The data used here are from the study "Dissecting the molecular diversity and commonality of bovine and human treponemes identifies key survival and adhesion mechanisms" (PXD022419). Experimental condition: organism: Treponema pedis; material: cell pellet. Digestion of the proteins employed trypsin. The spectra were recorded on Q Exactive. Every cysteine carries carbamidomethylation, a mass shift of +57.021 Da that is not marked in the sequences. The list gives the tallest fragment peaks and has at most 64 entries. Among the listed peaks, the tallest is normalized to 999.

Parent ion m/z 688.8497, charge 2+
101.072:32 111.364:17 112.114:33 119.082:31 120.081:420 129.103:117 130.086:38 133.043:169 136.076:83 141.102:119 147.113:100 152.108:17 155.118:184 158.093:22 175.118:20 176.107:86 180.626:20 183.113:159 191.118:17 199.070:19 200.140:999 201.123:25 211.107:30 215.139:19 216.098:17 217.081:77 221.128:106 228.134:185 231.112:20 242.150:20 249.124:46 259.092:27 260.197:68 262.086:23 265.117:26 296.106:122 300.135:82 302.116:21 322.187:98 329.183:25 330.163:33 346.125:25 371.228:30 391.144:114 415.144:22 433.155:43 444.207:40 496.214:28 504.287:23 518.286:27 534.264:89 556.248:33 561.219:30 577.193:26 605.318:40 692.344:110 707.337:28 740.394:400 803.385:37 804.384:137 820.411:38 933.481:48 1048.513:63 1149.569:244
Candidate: NITDIQSSEEIK
Match probability: 99%
Theoretical neutral mass: 1375.6831 Da
Precursor error: +1.3 ppm
Cleavages seen: 9 of 11
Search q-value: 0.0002
Protein match: Uncharacterized protein (TPE_2770, S5ZRC1)
Observed mass: 1375.685 Da
Order taken from the database: N1-I2
Interpreted peaks: 200.140: a2, 1149.569: y10, 228.134: b2, 129.103: y1-H2O, 692.344: y6, 147.113: y1, 260.197: y2, 1048.513: y9, 933.481: y8, 433.155: int SSEE, 444.207: b4, 605.318: y5, 820.411: y7, 130.086: y1-NH3, 803.385: y7-NH3, 101.072: Imm-Q, 211.107: b2-NH3, 371.228: y3-H2O, 518.286: y4, 346.125: int SEE, 329.183: b3